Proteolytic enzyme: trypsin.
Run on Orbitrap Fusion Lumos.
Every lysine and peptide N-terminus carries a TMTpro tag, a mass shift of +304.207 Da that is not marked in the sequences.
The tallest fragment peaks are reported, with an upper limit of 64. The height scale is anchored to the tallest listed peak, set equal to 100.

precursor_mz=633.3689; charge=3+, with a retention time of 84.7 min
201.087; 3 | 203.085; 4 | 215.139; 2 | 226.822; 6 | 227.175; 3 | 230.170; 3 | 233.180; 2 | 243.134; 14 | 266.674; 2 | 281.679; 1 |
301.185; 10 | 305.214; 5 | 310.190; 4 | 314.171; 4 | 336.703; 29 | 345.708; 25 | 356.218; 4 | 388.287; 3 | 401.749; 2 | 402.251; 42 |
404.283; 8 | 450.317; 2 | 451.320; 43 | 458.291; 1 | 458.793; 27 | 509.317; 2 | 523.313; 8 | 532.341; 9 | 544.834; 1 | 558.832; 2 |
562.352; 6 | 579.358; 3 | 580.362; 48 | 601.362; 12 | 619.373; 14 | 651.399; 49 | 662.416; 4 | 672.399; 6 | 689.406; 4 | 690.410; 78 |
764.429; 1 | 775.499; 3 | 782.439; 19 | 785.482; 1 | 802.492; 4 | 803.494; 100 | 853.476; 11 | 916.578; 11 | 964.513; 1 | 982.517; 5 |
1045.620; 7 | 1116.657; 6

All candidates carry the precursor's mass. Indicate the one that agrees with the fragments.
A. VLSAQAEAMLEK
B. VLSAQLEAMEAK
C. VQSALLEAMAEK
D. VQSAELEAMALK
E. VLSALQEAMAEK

Which one? C, VQSALLEAMAEK. Totals of matched b and y ions: 4 for A, 10 for B, 14 for C, 5 for D and 10 for E.

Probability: 99%
Fragment annotation:
m/z 201.087: int. EA
m/z 203.085: int. AM
m/z 215.139: int. LE-28
m/z 227.175: int. LL
m/z 243.134: int. LE
m/z 281.679: y2-18^2
m/z 305.214: cleaved tag
m/z 314.171: int. LEA
m/z 356.218: int. LLE
m/z 404.283: b1
m/z 451.320: y1
m/z 532.341: b2
m/z 562.352: y2-18
m/z 580.362: y2
m/z 601.362: b3-18
m/z 619.373: b3
m/z 651.399: y3
m/z 662.416: a4
m/z 672.399: b4-18
m/z 690.410: b4
m/z 764.429: y4-18
m/z 775.499: a5
m/z 782.439: y4
m/z 785.482: b5-18
m/z 803.494: b5
m/z 853.476: y5
m/z 916.578: b6
m/z 964.513: y6-18
m/z 982.517: y6
m/z 1045.620: b7
m/z 1116.657: b8